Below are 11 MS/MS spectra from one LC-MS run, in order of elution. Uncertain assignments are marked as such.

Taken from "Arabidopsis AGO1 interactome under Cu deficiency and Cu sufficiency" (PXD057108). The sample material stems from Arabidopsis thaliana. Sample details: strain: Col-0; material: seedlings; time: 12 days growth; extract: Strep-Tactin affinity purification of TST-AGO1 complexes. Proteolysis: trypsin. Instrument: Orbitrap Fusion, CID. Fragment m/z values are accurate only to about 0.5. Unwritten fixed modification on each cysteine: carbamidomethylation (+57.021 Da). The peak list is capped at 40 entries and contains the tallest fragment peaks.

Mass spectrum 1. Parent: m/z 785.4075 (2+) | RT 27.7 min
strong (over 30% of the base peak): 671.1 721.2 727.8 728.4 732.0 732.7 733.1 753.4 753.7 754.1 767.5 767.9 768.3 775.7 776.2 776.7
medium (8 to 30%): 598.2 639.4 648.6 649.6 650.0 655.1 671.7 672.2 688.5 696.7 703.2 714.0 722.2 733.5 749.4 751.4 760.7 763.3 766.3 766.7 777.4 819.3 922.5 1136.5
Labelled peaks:
mz,ion
688.5,y6
922.5,y8
655.1,b11(2+)
648.6,b5 or y11-H2O(2+)
776.2,parent-H2O(2+)
Ranking:
1. KKIDYSM(ox)QLNASR, probability 0.90
Bonds covered: 3 of 12
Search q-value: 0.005

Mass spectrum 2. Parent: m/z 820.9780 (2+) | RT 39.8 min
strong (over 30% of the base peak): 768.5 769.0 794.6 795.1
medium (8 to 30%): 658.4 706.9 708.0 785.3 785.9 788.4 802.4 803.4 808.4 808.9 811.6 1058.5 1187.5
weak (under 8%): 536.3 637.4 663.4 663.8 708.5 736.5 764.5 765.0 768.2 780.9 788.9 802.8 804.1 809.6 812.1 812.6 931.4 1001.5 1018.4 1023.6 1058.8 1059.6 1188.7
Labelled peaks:
mz,ion
536.3,y4
637.4,y5
736.5,y6
1001.5,y8
1058.5,y9
1187.5,y10
658.4,y11(2+)
764.5,y13(2+)
812.1,parent-H2O(2+)
1188.7,y10 M+1
Ranking:
1. ILVKEGHQVTLFTR, probability 0.90
Bonds covered: 8 of 13
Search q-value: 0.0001

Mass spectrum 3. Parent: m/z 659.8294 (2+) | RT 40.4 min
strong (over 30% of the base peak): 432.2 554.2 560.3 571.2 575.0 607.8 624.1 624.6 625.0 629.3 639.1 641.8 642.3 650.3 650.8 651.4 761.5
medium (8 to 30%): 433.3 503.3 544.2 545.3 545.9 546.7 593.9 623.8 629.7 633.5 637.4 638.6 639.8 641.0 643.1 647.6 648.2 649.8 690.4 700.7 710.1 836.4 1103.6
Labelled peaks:
mz,ion
690.4,y6
761.5,y7
1103.6,y10
629.3,b6
650.8,parent-H2O(2+)
Ranking:
1. SQDNLALEDVSK, probability 0.60
2. anything else, probability 0.40

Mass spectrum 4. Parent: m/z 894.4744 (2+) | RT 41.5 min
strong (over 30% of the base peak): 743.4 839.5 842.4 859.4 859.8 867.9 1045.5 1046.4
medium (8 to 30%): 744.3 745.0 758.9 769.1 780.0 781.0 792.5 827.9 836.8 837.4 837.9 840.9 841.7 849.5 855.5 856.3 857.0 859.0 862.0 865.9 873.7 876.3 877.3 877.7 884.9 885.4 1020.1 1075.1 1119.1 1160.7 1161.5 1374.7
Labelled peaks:
mz,ion
792.5,y7
1045.5,y10
1160.7,y11
1374.7,y13
743.4,b7
885.4,parent-H2O(2+)
744.3,b7 M+1
1046.4,y10 M+1
Ranking:
1. SVKVTIDPGVDNSDTLK, probability 0.90
Bonds covered: 4 of 16
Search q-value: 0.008

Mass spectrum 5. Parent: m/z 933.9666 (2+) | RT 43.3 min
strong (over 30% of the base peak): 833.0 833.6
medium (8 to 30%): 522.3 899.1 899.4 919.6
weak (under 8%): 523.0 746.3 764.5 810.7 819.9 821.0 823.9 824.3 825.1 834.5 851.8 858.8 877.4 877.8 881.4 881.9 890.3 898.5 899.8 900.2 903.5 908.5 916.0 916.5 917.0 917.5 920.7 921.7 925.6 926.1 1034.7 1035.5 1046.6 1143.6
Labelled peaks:
mz,ion
522.3,y4
919.6,y8
1034.7,y9
833.0,y14(2+)
833.6,b7
834.5,b7 M+1
920.7,y8 M+1
Ranking:
1. SDPFEEKDGVKLPSYR, probability 0.90
Bonds covered: 4 of 15
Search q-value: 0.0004

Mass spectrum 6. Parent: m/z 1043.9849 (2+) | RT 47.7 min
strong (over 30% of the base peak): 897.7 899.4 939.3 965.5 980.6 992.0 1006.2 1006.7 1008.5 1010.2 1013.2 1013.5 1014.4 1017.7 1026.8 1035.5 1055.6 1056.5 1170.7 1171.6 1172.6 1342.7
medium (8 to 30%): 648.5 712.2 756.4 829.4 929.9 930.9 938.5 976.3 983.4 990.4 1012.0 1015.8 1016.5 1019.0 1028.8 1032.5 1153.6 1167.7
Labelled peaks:
mz,ion
1055.6,y8
1170.7,y9
1342.7,y11
1032.5,b9
1153.6,y9-NH3
1056.5,y8 M+1
1171.6,y9 M+1
Ranking:
1. LYQNPEGDDYYPFGRPR, probability 0.60
2. anything else, probability 0.40

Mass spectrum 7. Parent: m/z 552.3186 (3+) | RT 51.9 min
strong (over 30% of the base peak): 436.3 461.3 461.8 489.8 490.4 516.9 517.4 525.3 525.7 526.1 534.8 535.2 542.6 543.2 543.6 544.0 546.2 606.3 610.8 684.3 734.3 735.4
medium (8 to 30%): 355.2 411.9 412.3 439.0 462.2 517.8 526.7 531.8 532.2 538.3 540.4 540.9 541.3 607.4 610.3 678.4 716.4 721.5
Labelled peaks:
mz,ion
436.3,y3
606.3,y5
734.3,y7
355.2,b7(2+)
411.9,b8(2+)
461.3,b9(2+)
489.8,b10(2+)
525.7,b11(2+)
610.8,b13(2+)
684.3,b14(2+)
716.4,y7-H2O
607.4,y5 M+1
Ranking:
1. NAKNPAIIVGAGLFNR, probability 0.99
Bonds covered: 7 of 15
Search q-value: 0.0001

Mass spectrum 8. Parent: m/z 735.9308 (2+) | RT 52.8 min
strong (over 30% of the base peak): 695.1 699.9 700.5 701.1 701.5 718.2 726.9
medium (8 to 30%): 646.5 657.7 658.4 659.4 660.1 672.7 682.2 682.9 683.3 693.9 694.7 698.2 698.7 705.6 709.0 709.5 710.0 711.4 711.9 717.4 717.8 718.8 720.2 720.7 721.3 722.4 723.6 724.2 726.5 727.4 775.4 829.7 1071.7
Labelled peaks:
mz,ion
1071.7,y9
726.9,parent-H2O(2+)
Ranking:
1. SLQALEAIEKLQK, probability 0.60
2. GNARLSAGILRWR isolated at M+1, probability 0.10
3. anything else, probability 0.30

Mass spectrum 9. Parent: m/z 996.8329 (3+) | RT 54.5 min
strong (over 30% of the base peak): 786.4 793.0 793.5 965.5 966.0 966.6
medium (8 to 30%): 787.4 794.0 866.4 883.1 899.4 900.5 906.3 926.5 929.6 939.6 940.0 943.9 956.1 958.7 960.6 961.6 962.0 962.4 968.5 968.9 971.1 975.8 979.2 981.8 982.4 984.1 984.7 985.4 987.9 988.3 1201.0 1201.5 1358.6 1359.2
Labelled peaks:
mz,ion
793.5,y6
793.0,y14(2+)
866.4,y15(2+)
966.0,y17(2+)
939.6,b17-H2O(2+)
Ranking:
1. LCSDINDQLPTFPPAEPGDKEITFKR, probability 0.60
2. anything else, probability 0.40

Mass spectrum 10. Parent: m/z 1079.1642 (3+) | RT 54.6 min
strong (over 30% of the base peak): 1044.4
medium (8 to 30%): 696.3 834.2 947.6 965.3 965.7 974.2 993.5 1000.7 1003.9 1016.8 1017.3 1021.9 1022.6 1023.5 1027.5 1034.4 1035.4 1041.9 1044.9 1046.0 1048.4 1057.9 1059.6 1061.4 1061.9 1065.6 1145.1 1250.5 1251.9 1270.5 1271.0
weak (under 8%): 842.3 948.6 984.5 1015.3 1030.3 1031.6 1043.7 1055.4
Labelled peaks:
mz,ion
834.2,y7
947.6,y8
993.5,y18(2+)
1057.9,y19(2+)
1271.0,y24(2+)
1030.3,y29(3+)
696.3,b6
1250.5,b12
1044.9,b20(2+)
1145.1,b22(2+)
984.5,y18-H2O(2+)
1034.4,y9 or b10
948.6,y8 M+1
Ranking:
1. FSYAARPPSGSEPSFSM(ox)SEGLSLDENSLEK, probability 0.90
Bonds covered: 7 of 29
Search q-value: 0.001

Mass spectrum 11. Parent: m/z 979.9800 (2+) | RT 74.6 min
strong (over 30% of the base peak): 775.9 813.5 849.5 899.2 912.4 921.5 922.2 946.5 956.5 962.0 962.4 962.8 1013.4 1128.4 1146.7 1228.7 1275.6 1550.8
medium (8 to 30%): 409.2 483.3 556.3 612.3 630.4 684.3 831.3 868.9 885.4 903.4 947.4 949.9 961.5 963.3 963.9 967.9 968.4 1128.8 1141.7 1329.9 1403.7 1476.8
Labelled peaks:
mz,ion
409.2,y4
556.3,y5
684.3,y6
813.5,y7
1013.4,y9
1141.7,y10
1228.7,y11
1329.9,y12
1476.8,y13
483.3,b5
630.4,b6
946.5,b9
1146.7,b11
1275.6,b12
1403.7,b13
1550.8,b14
612.3,b6-H2O
1128.8,b11-H2O
947.4,b9 M+1
Ranking:
1. TAPNVFTSQSIEQFFGSV, probability 0.99
Bonds covered: 9 of 17
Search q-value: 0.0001